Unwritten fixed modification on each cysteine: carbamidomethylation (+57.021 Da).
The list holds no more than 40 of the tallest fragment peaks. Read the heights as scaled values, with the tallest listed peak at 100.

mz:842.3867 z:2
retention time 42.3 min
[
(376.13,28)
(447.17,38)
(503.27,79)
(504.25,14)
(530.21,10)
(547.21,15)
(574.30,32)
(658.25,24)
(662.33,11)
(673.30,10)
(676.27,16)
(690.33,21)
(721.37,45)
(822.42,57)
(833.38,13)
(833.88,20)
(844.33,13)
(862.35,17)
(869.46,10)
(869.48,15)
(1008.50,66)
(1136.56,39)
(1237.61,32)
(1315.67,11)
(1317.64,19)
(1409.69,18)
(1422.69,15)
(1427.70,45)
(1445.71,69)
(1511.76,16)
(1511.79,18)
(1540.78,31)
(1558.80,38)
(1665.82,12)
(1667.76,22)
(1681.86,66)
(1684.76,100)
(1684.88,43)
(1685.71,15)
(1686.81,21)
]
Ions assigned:
503.27,y5+
574.30,y6+
721.37,y7+
822.42,y8+
1008.50,y9+
1136.56,y10+
1237.61,y11+
1422.69,y13+
376.13,b3+
447.17,b4+
676.27,b6+
862.35,b7+
530.21,b5-H2O+
658.25,b6-H2O+
833.38,parent-H2O++
833.88,parent-NH3++
Proposed sequence: CTNATQWTFAPMGAK
Posterior probability: 99%
PTMs: only the fixed ones
Calculated mass: 1682.7545 Da
Precursor neutral mass: 1682.759 Da
Residues whose order the peaks leave open: C1-T2, P11-K15

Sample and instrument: Sample species: Chryseobacterium nematophagum. Conditions of this sample: material: culture supernatant (secreted proteins); time: overnight culture; extract: TCA precipitation. Peptides were produced with trypsin as the protease. MS instrument: timsTOF HT.